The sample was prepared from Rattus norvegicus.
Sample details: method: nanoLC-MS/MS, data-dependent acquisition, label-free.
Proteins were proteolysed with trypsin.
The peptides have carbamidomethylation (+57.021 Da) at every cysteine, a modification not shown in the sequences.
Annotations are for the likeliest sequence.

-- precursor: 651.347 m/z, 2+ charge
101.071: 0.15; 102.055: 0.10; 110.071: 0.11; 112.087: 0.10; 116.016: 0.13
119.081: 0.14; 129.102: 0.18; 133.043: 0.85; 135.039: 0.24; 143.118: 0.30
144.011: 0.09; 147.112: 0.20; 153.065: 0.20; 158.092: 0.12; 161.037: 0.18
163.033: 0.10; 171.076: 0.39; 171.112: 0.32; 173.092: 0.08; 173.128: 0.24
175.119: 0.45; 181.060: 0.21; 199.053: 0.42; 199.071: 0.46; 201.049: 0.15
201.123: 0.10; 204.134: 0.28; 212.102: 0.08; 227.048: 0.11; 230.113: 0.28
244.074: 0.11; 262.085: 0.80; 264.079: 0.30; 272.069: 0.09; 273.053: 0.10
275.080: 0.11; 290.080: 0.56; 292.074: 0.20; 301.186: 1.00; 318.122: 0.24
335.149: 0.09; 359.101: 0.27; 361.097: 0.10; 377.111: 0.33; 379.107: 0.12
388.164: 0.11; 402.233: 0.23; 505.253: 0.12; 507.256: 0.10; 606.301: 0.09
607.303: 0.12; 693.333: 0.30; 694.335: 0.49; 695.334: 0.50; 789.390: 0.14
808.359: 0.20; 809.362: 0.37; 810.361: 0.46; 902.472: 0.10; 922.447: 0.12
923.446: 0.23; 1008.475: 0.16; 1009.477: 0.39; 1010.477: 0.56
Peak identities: 147.112 [y1 +K] | 204.134 [y2 +G] | 301.186 [y3 +P] | 402.233 [y4 +T] | 789.390 [y7 +CNI] | 902.472 [y8 +I] | 171.112 [b2 +VA] | 129.102 [y1-H2O] | 507.256 [y9-NH3^2] | 143.118 [a2] | 101.071 [imm(Q)] | 133.043 [imm(C(cam))]
Putative peptide: VATQICNITPGK
Reliability: secure
PTMs: only the fixed ones; Formula: C55H96N16O18S; Theoretical neutral mass: 1300.6809 Da; Explained intensity: 24%; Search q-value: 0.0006; Residues whose order the peaks leave open: V1-A2, T3-Q4, C6-I8